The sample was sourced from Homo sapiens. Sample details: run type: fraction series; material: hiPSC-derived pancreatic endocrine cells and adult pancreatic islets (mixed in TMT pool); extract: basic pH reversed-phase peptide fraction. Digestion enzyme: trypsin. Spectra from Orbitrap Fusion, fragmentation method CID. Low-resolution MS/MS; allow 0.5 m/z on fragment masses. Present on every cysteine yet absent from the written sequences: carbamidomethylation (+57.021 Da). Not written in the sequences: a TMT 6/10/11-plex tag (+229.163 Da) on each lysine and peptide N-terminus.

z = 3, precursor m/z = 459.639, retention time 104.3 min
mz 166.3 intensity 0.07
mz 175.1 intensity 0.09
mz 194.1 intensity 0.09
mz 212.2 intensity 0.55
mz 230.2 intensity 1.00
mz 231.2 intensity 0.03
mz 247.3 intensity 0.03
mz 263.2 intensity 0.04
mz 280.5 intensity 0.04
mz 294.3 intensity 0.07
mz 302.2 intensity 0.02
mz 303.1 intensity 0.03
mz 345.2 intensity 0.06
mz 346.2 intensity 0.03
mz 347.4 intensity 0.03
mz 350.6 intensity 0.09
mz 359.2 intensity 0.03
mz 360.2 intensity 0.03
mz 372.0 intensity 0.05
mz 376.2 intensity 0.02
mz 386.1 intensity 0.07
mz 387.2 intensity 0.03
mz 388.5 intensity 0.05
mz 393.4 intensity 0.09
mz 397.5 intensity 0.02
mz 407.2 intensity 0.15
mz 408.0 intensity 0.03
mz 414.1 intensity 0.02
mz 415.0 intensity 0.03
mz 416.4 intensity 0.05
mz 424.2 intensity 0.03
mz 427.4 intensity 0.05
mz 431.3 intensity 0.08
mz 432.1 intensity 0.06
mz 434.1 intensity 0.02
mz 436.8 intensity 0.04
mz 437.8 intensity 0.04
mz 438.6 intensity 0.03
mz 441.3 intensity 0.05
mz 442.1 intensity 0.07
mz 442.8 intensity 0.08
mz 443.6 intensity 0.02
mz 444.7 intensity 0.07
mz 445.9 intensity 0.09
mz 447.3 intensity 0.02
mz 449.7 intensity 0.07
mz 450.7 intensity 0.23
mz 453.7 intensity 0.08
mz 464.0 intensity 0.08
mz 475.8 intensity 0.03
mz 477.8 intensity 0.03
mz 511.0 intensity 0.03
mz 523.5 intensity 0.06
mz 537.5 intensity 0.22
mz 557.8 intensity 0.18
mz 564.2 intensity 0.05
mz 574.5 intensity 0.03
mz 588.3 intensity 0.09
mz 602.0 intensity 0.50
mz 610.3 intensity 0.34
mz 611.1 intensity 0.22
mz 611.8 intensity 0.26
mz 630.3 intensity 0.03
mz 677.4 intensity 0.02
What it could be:
  KLLLFER: 0.99
PTMs: only the fixed ones | Monoisotopic mass: 1375.8957 Da | Protein match: Vacuolar protein sorting-associated protein 41 homolog (VPS41, P49754) | Residues: 150-156 | Species: Homo sapiens | Observed mass: 1375.895 Da | Order not fixed by the main ion series: K1-L2
Matched peaks: {"175.1": "y1", "564.2": "y4", "677.4": "y5", "350.6": "b2^2+", "407.2": "b3^2+", "464.0": "b4^2+", "537.5": "b5^2+", "602.0": "b6^2+"}